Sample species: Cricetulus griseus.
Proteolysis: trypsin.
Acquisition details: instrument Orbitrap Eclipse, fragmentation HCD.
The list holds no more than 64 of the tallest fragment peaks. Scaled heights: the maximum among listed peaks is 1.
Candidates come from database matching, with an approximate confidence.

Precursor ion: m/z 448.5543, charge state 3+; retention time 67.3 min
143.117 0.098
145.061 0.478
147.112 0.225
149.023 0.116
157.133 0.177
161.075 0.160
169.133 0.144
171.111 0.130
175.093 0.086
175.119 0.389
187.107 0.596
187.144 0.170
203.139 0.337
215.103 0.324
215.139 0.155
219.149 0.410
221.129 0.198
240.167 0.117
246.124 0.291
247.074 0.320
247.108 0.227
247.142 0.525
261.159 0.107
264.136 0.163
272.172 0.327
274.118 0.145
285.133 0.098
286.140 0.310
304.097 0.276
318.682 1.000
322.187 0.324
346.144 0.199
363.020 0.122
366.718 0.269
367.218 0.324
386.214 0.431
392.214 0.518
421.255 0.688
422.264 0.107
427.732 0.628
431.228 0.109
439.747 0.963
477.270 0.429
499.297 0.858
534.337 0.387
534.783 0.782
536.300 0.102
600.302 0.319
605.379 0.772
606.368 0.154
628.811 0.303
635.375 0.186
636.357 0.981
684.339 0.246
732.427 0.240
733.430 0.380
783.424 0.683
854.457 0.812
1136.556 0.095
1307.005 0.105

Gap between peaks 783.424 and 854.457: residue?
Observed 71.033, residue mass 71.037, matched to alanine (A).

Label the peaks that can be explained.
ion	m/z
int. VA-28	143.117
b2	145.061
int. VA	171.111
y1	175.119
int. DV-28	187.107
int. DV	215.103
int. MD	247.074
y2	272.172
int. FH	285.133
int. DVA	286.140
int. GMD	304.097
y5^2+	318.682
int. MDV	346.144
y3	386.214
y6^2+	392.214
y7^2+	427.732
y8^2+	477.270
y4	499.297
y9^2+	534.783
y10^2+	600.302
y11^2+	628.811
y5	636.357
y6	783.424
y7	854.457

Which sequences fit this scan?
SGMDVAFHLNPR (0.99)

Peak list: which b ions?
b2.

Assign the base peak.
m/z 318.682 is labelled y5^2+, which refers to the last 5 residues (HLNPR), charge 2+.